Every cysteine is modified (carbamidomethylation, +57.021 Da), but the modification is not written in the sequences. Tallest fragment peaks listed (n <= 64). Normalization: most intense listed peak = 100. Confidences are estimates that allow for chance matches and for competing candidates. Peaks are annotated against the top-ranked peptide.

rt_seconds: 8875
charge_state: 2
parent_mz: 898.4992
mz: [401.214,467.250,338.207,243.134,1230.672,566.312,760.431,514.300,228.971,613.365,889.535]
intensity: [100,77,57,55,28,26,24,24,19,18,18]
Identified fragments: y3 (401.214), y4 (514.300), y5 (613.365), y6 (760.431), y10 (1230.672), b3 (338.207), b4 (467.250), b5 (566.312), internal-LE (243.134)
Top hit: (pyro)-QLLEVLDNKFVIPER
How sure: 99%
Other possibilities: none close
Modifications: cyclisation to pyroglutamate on the N-terminus | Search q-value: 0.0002

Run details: The sample analysed here came from Caenorhabditis elegans. Sample details: material: whole animals, neuronal proteins labelled by TurboID; genotype: pkc-1(nj3) loss of function; pan-neuronal TurboID; time: young adult; extract: streptavidin-enriched proteins, total peptides. Proteolysis was carried out with trypsin. Instrument used: Q Exactive HF. Fragmentation used: HCD.